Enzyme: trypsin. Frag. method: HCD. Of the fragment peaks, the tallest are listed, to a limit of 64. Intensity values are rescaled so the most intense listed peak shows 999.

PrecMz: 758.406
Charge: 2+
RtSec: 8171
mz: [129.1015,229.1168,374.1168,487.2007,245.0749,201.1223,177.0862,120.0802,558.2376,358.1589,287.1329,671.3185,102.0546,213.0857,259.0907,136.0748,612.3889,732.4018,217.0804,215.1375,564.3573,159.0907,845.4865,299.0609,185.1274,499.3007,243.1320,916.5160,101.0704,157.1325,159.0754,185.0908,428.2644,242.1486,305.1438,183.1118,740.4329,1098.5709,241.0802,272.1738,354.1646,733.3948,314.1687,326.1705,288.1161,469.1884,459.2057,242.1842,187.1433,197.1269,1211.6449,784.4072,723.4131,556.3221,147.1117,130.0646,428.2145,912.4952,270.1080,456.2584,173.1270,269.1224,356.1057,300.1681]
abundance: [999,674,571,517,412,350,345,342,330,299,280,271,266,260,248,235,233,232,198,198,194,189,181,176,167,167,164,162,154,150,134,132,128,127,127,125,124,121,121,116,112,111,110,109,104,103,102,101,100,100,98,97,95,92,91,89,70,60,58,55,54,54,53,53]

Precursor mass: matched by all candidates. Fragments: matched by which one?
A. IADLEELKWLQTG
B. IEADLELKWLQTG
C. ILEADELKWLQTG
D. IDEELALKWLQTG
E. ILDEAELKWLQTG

IDEELALKWLQTG, choice D.

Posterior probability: 0.99
Fragment matches: 177.0862 y2 +TG, 305.1438 y3 +Q, 732.4018 y6 +KWL, 845.4865 y7 +L, 916.5160 y8 +A, 229.1168 b2 +ID, 358.1589 b3 +E, 487.2007 b4 +E, 671.3185 b6 +LA, 784.4072 b7 +L, 912.4952 b8 +K, 1098.5709 b9 +W, 1211.6449 b10 +L, 159.0754 y2-H2O, 287.1329 y3-H2O, 288.1161 y3-NH3, 469.1884 b4-H2O, 201.1223 a2, 459.2057 a4, 314.1687 internal ELA, 356.1057 internal DEE-H2O, 374.1168 internal DEE, 428.2644 internal LKW, 499.3007 internal ALKW, 556.3221 internal KWLQ, 101.0704 imm Q, 102.0546 imm E, 159.0907 imm W